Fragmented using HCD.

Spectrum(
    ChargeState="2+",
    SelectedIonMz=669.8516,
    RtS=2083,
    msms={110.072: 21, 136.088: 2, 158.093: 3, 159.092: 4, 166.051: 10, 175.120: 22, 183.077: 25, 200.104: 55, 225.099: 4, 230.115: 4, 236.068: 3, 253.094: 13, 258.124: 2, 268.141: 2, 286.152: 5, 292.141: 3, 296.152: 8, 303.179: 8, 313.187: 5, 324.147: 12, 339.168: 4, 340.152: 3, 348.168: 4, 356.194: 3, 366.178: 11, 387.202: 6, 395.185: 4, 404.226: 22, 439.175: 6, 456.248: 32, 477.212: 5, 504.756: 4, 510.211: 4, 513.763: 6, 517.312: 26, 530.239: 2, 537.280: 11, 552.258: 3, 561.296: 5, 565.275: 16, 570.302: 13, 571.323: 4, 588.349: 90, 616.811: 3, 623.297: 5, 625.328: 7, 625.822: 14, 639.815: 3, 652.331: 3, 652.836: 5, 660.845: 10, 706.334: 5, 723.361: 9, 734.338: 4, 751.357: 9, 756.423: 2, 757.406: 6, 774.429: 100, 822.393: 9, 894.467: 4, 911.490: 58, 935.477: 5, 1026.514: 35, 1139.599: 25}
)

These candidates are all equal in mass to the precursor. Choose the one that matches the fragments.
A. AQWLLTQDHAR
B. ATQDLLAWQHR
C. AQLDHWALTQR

C
For the b and y ions, the match counts are 4 for A, 1 for B and 18 for C.

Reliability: 99%
Assignments:
mz,ion
110.072,immonium H
158.093,y1-NH3+
159.092,immonium W
175.120,y1+
183.077,b2-NH3+
200.104,b2+
225.099,internal DH-CO
230.115,internal TQ
253.094,internal DH
258.124,internal WA
286.152,y2-NH3+
296.152,internal HW-CO
303.179,y2+
313.187,b3+
324.147,internal HW
366.178,internal LDH
387.202,y3-NH3+
395.185,internal HWA
404.226,y3+
439.175,internal DHW
456.248,y7++
504.756,y8-H2O++
510.211,internal DHWA
513.763,y8++
517.312,y4+
537.280,a5+
552.258,internal LDHW
561.296,y9-H2O++
565.275,b5+
570.302,y9++
571.323,y5-NH3+
588.349,y5+
625.328,y10-H2O++
625.822,y10-NH3++
660.845,precursor-H2O++
723.361,a6+
751.357,b6+
756.423,y6-H2O+
757.406,y6-NH3+
774.429,y6+
822.393,b7+
894.467,y7-NH3+
911.490,y7+
935.477,b8+
1026.514,y8+
1139.599,y9+